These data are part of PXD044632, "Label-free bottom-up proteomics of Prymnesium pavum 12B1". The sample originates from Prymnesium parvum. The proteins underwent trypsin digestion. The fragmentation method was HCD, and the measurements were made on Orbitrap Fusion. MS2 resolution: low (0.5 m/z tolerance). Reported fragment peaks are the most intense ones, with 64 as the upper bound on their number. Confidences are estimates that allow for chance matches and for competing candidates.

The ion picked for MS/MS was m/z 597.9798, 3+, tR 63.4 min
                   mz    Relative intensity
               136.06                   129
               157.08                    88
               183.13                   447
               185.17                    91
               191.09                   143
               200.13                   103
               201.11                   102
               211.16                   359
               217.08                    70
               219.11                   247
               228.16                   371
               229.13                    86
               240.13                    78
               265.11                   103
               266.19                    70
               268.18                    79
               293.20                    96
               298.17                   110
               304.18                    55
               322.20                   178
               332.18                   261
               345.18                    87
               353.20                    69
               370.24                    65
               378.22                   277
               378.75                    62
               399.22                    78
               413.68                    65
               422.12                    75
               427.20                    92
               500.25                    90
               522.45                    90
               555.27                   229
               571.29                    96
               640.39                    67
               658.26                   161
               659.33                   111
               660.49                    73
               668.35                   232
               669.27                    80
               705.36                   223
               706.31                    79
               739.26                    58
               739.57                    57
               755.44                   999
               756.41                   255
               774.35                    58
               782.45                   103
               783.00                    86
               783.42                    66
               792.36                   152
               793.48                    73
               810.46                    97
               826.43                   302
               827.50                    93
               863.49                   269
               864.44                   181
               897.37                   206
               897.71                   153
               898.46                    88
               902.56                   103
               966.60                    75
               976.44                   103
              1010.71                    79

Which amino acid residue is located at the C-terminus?
Arginine [R].

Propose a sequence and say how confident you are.
1. LNPLSEQLAAPSATHSR	99%

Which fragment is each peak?
ion	m/z
y1-H2O	157.08
a2 or y3^2	200.13
b2-NH3	211.16
b2	228.16
y7^2	378.22
y3	399.22
y8^2	413.68
y4	500.25
y15^3	522.45
y5	571.29
y6-H2O	640.39
y6	658.26
y7	755.44
y7 M+1	756.41
b7	782.45
y15^2	783.00
y8	826.43
y8 M+1	827.50
y9	897.37
b9	966.60
y10	1010.71